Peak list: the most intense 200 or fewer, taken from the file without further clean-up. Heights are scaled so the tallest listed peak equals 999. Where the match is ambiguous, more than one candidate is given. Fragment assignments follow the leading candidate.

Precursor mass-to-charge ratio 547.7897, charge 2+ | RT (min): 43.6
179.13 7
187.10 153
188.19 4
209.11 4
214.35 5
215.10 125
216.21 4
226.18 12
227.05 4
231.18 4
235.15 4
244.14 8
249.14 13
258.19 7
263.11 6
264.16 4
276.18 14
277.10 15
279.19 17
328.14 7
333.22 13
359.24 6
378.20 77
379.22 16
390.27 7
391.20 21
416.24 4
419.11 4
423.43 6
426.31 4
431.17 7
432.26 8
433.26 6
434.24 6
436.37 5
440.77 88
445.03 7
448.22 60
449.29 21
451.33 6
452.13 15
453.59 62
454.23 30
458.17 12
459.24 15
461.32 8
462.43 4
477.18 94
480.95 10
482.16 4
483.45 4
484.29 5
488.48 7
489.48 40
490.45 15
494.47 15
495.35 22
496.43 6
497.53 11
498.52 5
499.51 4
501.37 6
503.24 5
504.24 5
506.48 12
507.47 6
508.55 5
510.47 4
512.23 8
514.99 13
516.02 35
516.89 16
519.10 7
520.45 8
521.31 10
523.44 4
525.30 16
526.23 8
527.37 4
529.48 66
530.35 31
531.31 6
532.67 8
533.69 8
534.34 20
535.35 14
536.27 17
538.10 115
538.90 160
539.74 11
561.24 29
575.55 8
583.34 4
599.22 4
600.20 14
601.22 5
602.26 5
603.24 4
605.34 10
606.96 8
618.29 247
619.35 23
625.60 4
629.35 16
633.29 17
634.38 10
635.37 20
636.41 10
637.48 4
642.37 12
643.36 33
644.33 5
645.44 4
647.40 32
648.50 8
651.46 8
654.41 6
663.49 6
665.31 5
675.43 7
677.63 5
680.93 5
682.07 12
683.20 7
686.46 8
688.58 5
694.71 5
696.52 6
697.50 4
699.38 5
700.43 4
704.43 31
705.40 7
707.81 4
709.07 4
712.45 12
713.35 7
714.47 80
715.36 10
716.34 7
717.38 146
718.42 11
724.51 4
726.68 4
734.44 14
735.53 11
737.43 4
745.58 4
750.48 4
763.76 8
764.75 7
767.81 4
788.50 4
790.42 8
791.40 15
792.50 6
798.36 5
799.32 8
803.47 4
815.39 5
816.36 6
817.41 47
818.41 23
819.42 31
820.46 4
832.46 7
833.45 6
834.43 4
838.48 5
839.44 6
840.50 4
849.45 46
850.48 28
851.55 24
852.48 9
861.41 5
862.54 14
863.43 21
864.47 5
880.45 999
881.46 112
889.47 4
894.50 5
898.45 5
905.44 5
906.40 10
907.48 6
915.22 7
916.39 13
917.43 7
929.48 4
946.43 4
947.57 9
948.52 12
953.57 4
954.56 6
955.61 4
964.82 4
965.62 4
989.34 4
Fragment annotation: [(880.45, "y8"), (618.29, "y6"), (538.90, "prec-H2O++"), (187.10, "a2"), (717.38, "y7"), (215.10, "b2"), (881.46, "y8 iso1"), (477.18, "b4"), (440.77, "y8++"), (378.20, "b3"), (448.22, "y4"), (647.40, "b6"), (819.42, "b8"), (704.43, "b7"), (561.24, "y5"), (391.20, "y3"), (863.43, "y8-NH3"), (534.34, "b5"), (379.22, "b3 iso1"), (718.42, "y7 iso1"), (648.50, "b6 iso1"), (705.40, "b7 iso1"), (864.47, "y8-NH3 iso1"), (820.46, "b8 iso1")]
Proposed peptide: TIYVGIGDEK (very high, 99%)
Modified residues: none
Precursor mass error: -0.6 ppm
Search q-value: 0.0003
Organism: Clostridioides difficile
Observed mass: 1093.565 Da
Order taken from the database: T1-I2, E9-K10

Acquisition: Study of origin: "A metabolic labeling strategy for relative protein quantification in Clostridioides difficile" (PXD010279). Species of origin: Clostridioides difficile 630. Recorded for this sample: strain: 630Δerm; material: cells; extract: cytosolic protein fraction; medium: brain heart infusion (BHI) complex medium; time: late exponential phase; internal standard: 15N-labelled cells grown on 15N-CDCM. The peptides come from proteins digested with trypsin. Fragmentation was carried out by CID, with LTQ Orbitrap Velos as the instrument. Fragments were measured at unit resolution, so match them within 0.5 m/z.